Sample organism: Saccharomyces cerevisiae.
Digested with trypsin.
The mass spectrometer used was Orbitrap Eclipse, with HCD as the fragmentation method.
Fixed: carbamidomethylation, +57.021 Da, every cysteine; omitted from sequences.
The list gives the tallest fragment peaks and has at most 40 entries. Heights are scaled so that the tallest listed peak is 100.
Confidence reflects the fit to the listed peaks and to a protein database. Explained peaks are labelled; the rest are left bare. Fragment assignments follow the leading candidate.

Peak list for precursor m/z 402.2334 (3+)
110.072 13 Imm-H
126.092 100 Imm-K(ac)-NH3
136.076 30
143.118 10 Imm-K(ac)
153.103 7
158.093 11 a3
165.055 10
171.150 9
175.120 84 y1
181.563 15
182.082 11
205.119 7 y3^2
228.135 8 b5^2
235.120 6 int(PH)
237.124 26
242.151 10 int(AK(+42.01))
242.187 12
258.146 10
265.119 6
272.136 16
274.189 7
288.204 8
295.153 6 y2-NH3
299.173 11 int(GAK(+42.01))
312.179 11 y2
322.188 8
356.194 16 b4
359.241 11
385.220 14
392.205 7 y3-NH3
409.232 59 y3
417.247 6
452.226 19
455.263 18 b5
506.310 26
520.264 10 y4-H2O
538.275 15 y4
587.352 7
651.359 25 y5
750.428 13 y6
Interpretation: GGAK(+42.01)VVIEPHR
Probability correct: 80%
Other candidates: (+42.01)-GGAKVVIEPHR - 15%
The site of the modification is ambiguous.
Source protein: rRNA 2'-O-methyltransferase fibrillarin (NOP1, P15646)
Location: 82-92
Neutral mass: 1203.678 Da